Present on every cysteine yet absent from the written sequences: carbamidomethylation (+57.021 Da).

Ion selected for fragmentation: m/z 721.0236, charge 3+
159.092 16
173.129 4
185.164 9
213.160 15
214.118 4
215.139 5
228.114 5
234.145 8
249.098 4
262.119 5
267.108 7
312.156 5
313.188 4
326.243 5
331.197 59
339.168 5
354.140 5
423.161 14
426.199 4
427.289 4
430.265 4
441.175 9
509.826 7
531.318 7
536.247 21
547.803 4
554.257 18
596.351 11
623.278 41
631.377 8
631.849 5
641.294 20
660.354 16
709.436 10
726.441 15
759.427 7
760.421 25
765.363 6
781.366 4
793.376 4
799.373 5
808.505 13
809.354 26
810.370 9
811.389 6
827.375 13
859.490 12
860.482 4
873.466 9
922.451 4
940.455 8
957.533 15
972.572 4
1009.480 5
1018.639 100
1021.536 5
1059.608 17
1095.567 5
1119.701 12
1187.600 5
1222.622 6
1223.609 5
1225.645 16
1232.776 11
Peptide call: (ac)-SHSSLSWLSNFNVETVPSK
Match confidence: high
Modifications: acetylation on the N-terminus; Chemical formula: C96H145N25O32; Calculated monoisotopic mass: 2160.0487 Da; Protein: Pyruvate kinase (CDC19, P46614); Measured neutral mass: 2160.049 Da; Stretches of unproven order: S1-H2, S9-F11, S18-K19
Peak labels:
159.092 16 imm W
173.129 4 unassigned
185.164 9 unassigned
213.160 15 unassigned
214.118 4 int. NV
215.139 5 unassigned
228.114 5 unassigned
234.145 8 y2
249.098 4 b2-H2O
262.119 5 int. NF
267.108 7 b2
312.156 5 unassigned
313.188 4 y3-H2O
326.243 5 unassigned
331.197 59 y3
339.168 5 unassigned
354.140 5 b3
423.161 14 b4-H2O
426.199 4 unassigned
427.289 4 unassigned
430.265 4 y4
441.175 9 b4
509.826 7 unassigned
531.318 7 y5
536.247 21 b5-H2O
547.803 4 unassigned
554.257 18 b5
596.351 11 unassigned
623.278 41 b6-H2O
631.377 8 unassigned
631.849 5 unassigned
641.294 20 b6
660.354 16 y6
709.436 10 unassigned
726.441 15 unassigned
759.427 7 y7
760.421 25 unassigned
765.363 6 unassigned
781.366 4 unassigned
793.376 4 unassigned
799.373 5 a7
808.505 13 unassigned
809.354 26 b7-H2O
810.370 9 unassigned
811.389 6 unassigned
827.375 13 b7
859.490 12 unassigned
860.482 4 unassigned
873.466 9 y8
922.451 4 b8-H2O
940.455 8 b8
957.533 15 unassigned
972.572 4 unassigned
1009.480 5 b9-H2O
1018.639 100 unassigned
1021.536 5 unassigned
1059.608 17 unassigned
1095.567 5 unassigned
1119.701 12 unassigned
1187.600 5 unassigned
1222.622 6 unassigned
1223.609 5 unassigned
1225.645 16 unassigned
1232.776 11 unassigned

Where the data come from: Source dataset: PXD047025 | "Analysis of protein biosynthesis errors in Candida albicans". Species sampled: Candida albicans. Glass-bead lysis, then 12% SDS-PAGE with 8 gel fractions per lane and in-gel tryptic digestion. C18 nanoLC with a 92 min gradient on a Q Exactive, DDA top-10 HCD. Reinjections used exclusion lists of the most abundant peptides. The sample: strain: T0; genotype: wild type; material: cells; medium: YPD; time: exponential phase (OD 1.0-1.5). Digestion: trypsin. Instrument | Q Exactive.